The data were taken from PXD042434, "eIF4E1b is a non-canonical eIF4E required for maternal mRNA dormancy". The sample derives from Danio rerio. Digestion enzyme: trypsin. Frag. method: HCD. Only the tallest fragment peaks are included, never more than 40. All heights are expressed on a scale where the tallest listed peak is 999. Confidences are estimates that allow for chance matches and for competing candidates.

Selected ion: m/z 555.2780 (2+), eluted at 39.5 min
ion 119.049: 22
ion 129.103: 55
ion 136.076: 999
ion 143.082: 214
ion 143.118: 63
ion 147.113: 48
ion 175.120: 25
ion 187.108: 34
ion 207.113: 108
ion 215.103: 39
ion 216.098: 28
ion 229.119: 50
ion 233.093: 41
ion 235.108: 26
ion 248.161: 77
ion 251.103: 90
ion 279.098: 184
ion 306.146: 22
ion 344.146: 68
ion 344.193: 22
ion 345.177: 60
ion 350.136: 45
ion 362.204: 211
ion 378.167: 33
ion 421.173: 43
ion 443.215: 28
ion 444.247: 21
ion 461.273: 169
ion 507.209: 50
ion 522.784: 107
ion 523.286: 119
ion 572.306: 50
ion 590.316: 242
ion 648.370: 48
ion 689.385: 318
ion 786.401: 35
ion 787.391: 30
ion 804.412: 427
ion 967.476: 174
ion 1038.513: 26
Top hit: AAYDVEVNTK
Certainty: 99%
Mods: none; Chemical formula: C48H76N12O18; Bonds covered: 9 of 9; Measured neutral mass: 1108.541 Da; Order taken from the database: none
Peaks accounted for: 129.103 -> y1-H2O | 136.076 -> imm(Y) | 143.082 -> b2 | 147.113 -> y1 | 187.108 -> internal DV-CO | 207.113 -> internal AY-CO | 215.103 -> internal DV | 216.098 -> internal NT | 229.119 -> internal VE | 235.108 -> internal AY | 248.161 -> y2 | 251.103 -> internal YD-CO | 279.098 -> internal YD | 306.146 -> b3 | 344.146 -> internal DVE | 344.193 -> y3-H2O | 345.177 -> y3-NH3 | 350.136 -> internal AYD | 362.204 -> y3 | 378.167 -> internal YDV | 421.173 -> b4 | 443.215 -> internal DVEV | 444.247 -> y4-NH3 | 461.273 -> y4 | 507.209 -> internal YDVE | 572.306 -> y5-H2O | 590.316 -> y5 | 689.385 -> y6 | 786.401 -> y7-H2O | 787.391 -> y7-NH3 | 804.412 -> y7 | 967.476 -> y8 | 1038.513 -> y9